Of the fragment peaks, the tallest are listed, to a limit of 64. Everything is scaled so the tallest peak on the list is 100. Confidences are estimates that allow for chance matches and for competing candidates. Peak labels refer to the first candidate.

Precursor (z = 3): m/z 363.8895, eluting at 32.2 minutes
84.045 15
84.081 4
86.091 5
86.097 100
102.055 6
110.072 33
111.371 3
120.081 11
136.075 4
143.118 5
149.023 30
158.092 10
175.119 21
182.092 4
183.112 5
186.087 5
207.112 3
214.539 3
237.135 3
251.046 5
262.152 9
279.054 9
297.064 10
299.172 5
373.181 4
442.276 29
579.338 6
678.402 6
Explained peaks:
175.119 → y1 +R
442.276 → y4 +PAV
579.338 → y5 +H
678.402 → y6 +V
299.172 → b3 +LNA
158.092 → y1-NH3
186.087 → internal NA
237.135 → internal VH
86.097 → immonium L/I
110.072 → immonium H
Best match: LNAIVHPAVR, 85% / LNALVHPAVR, 10%
Modifications: none
Formula: C49H84N16O12
Precursor neutral mass: 1088.647 Da
Order taken from the database: L1-A3, P7-V9

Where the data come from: Sample species: Microbacterium sp. LEw-1055. The sample: strain: Viu22. The peptides result from digestion with trypsin. Spectrometer: Q Exactive HF.